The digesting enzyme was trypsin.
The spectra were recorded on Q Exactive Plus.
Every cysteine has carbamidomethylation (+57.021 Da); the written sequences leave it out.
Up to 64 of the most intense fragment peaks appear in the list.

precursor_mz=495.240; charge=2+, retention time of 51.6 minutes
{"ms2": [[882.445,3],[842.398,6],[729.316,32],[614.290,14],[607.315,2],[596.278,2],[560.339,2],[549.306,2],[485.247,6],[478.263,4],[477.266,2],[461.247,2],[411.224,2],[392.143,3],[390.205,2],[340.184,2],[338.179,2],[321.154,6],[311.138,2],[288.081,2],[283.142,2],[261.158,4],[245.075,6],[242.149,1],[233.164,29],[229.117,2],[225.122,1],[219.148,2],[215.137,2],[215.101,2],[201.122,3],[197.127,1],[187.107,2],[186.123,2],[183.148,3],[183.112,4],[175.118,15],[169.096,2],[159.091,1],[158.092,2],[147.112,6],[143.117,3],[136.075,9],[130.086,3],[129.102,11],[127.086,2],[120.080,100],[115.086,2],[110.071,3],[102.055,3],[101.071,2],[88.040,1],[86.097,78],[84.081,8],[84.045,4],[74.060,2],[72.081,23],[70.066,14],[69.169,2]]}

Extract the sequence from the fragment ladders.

The 2+ precursor at m/z 495.240 corresponds to a neutral mass of 988.465 Da.

y ladder, read from the C-terminal end, beginning with water plus a proton (19.018):
y1 175.118: +156.100 = R
y2 338.179: +163.061 = Y
y3 485.247: +147.068 = F
y4 614.290: +129.043 = E
y5 729.316: +115.026 = D
y6 842.398: +113.082 = L/I
Whole peptide (MH+) minus the last y ion: 147.07 = F

Peptide match FLDEFYR; calc. mass 988.465 Da. The steps do not tell L from I, so the letters chosen there are not shown by the ladders.

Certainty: 99%
Fragment ions: immonium F at 120.080, immonium L/I at 86.097, y5 at 729.316, a2 at 233.164, y1 at 175.118, y4 at 614.290, immonium Y at 136.075, y6 at 842.398, y3 at 485.247, y2-NH3 at 321.154, internal DE at 245.075, immonium E-H2O at 84.045, b2 at 261.158, immonium E at 102.055, internal LD-CO at 201.122, internal DEF at 392.143, y1-NH3 at 158.092, y2 at 338.179, y4-H2O at 596.278, internal FY-CO at 283.142, internal LD at 229.117, internal FY at 311.138, immonium D at 88.040